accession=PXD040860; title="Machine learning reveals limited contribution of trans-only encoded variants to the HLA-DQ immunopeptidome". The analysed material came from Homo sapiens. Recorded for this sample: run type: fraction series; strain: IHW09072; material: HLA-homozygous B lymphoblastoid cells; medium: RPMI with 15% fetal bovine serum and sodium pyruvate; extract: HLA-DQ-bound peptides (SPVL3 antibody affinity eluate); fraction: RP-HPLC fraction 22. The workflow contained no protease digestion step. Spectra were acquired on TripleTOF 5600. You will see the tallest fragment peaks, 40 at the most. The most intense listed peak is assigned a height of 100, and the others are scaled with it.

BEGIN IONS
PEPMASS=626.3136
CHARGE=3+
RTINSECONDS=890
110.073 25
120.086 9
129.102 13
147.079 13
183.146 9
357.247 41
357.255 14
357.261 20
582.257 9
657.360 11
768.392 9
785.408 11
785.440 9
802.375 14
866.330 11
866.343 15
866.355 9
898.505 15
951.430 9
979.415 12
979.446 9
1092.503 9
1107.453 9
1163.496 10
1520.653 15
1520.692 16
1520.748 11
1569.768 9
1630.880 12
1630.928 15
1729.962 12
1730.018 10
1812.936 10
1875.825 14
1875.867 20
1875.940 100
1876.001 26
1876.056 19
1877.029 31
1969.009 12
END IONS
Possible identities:
* TEDHVM(+15.99)HLLQNADPLK (90%)
Formula: C80H129N23O27S; Mass error: +2.2 ppm; Matched intensity: 30%; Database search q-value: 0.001; Protein match: HLA class II histocompatibility antigen gamma chain (CD74, P04233); Species: Homo sapiens; Observed mass: 1875.919 Da; Order taken from the database: T1-V5, M6-H7, N11-D13, P14-K16
Ion assignments: 357.247: y3, 657.360: y6, 785.408: y7, 898.505: y8, 582.257: b5, 866.343: b7, 979.415: b8, 1092.503: b9, 1520.692: b13, 129.102: y1-18, 768.392: y7-17, 951.430: a8, 110.073: Imm-H